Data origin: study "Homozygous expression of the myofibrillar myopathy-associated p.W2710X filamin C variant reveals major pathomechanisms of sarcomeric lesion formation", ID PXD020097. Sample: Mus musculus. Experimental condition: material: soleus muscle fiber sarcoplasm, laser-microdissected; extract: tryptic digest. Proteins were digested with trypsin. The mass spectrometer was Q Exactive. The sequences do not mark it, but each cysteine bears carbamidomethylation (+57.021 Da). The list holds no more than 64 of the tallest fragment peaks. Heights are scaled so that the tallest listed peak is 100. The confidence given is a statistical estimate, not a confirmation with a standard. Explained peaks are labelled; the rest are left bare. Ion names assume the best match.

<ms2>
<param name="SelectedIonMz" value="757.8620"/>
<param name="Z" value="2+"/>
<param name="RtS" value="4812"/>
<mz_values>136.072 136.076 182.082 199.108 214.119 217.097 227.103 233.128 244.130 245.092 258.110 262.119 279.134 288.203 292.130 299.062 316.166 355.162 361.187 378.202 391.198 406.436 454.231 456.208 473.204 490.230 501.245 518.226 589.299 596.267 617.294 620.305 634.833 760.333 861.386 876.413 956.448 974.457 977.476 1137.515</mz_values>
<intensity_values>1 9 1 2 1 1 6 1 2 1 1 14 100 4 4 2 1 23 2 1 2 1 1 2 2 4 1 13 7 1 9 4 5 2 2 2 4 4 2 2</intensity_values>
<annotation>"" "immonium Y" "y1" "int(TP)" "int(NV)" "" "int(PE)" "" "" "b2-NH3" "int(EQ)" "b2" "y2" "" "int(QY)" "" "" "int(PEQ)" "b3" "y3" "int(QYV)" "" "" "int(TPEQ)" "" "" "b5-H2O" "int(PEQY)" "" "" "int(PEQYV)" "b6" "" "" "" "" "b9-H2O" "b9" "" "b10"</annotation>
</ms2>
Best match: FNVSATPEQYVPY
Match confidence: near certain, 99%
Molecular formula: C71H99N15O22
Error: +0.4 ppm
Explained intensity: 83%
Cleavages seen: 7 of 12
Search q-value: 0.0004
From protein: NADH dehydrogenase [ubiquinone] 1 alpha subcomplex subunit 12 (Ndufa12, Q7TMF3)
Residues: 115-127
Observed mass: 1513.709 Da
Specificity: one end was not made by the enzyme